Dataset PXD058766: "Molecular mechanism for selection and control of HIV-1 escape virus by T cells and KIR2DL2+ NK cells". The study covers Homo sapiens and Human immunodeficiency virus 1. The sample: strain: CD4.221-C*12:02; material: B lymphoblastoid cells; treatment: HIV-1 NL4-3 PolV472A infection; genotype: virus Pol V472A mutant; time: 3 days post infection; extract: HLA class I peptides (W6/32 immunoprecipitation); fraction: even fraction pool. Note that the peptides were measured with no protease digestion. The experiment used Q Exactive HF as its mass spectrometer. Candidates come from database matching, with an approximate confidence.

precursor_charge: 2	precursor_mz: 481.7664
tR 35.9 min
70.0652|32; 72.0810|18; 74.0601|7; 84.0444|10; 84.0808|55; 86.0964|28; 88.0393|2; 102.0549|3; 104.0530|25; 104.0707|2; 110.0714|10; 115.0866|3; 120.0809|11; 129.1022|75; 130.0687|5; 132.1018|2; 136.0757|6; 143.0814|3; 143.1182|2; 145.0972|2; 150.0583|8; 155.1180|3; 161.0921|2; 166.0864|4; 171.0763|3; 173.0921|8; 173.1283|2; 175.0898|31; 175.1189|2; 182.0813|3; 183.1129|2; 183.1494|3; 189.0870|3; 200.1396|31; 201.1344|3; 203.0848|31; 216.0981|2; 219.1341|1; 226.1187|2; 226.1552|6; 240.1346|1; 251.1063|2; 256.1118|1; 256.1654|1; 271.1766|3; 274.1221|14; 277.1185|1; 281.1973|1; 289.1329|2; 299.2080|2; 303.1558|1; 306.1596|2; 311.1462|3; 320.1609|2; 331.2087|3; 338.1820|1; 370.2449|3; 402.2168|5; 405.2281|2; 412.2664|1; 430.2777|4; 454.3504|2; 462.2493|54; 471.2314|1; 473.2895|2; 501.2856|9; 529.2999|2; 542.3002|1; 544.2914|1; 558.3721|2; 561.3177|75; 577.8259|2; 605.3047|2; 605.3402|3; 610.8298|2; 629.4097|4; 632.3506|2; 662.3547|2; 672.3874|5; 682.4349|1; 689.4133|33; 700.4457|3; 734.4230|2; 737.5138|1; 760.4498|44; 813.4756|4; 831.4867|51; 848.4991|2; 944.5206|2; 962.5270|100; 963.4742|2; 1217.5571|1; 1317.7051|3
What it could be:
1. MAAKVGVRM, 99%
Modifications: none; Precursor error: -2.0 ppm; Share of listed intensity explained: 67%; Backbone bonds with an ion: 8 of 8; Residues the ladder does not order: none
Explained peaks: 150.0583 y1, 306.1596 y2, 405.2281 y3, 462.2493 y4, 561.3177 y5, 689.4133 y6, 760.4498 y7, 831.4867 y8, 203.0848 b2, 274.1221 b3, 402.2168 b4, 501.2856 b5, 813.4756 b8, 289.1329 y2-NH3, 544.2914 y5-NH3, 672.3874 y6-NH3, 256.1118 b3-H2O, 175.0898 a2, 473.2895 a5, 962.5270 precursor, 115.0866 int AA-CO, 143.0814 int AA, 200.1396 int AK, 256.1654 int VGV, 271.1766 int AAK, 299.2080 int AKV, 370.2449 int AAKV, 412.2664 int VGVR, 72.0810 imm V, 84.0808 imm K-NH3, 104.0530 imm M